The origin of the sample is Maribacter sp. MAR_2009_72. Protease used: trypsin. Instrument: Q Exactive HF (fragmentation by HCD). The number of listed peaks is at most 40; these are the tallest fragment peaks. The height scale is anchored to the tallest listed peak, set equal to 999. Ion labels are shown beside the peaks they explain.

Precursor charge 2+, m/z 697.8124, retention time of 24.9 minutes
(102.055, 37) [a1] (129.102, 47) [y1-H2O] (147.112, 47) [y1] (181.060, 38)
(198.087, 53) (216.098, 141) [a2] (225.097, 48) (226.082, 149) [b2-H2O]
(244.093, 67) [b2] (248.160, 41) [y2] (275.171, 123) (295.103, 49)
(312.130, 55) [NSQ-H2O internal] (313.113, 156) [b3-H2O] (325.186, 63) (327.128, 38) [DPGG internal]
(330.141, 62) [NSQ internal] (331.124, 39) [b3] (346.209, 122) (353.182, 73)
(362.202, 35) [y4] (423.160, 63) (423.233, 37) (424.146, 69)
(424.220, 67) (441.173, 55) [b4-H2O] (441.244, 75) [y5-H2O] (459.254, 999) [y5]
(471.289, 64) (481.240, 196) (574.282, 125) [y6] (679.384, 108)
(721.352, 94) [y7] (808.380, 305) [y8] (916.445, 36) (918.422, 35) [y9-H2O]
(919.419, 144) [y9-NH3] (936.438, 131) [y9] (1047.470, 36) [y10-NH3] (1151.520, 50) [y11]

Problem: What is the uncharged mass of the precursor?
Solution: A neutral mass of 1393.610 Da follows from (m/z − 1.00728) × 2.

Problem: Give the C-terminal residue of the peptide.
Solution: The residue is lysine (K).

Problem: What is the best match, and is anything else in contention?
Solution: ENSQQSFDPGGTK [high, 99%]

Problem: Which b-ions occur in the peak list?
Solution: b2 and b3.

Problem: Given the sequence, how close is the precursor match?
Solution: By calculation the m/z is 697.8128, which means an error of -0.5 ppm.